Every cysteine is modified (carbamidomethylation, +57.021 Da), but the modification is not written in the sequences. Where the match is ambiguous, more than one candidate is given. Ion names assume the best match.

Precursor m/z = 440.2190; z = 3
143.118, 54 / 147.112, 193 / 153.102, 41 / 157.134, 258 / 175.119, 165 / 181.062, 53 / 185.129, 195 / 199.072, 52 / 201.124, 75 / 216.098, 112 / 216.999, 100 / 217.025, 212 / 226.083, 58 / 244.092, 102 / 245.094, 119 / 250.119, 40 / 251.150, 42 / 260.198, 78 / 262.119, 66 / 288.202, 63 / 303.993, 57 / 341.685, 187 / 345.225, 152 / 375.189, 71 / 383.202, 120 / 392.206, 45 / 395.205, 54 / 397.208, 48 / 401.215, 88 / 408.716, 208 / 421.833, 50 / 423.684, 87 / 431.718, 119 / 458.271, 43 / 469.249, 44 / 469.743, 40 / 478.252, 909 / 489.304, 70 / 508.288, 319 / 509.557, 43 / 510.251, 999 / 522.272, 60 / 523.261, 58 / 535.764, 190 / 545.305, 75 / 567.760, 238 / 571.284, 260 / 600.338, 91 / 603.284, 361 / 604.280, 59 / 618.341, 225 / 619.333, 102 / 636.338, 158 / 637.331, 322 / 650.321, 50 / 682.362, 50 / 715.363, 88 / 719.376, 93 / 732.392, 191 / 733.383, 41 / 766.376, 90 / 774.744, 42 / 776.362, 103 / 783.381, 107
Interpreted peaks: {"y1 +R": 175.119, "y2 +L": 288.202, "y4 +M[+15.9949]S": 522.272, "y8(2+)": 510.251, "y9(2+) +D": 567.760, "y10(2+) +A": 603.284, "b2 +LA": 185.129, "b4 +DP": 397.208, "b6 +ER": 682.362, "b6(2+)": 341.685, "y4-64": 458.271, "y6-17": 776.362, "y8-64(2+)": 478.252, "y9-64(2+)": 535.764, "y10-64(2+)": 571.284, "a2": 157.134, "PER internal": 383.202}
Proposed sequence: LADPERDM[+15.9949]SLR
Conf.: very strong
Formula: C53H91N17O20S; Explained intensity: 48%; Protein match: Caprin-1 (CAPRIN1, Q1LZB6); Protein's organism: Bos taurus; Precursor neutral mass: 1317.635 Da

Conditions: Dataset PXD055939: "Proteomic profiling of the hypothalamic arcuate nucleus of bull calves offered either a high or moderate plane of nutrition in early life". The analysed material came from Bos taurus. Conditions of this sample: material: hypothalamic arcuate nucleus. Cleaved with trypsin. Instrument: Q Exactive HF; fragmentation: HCD.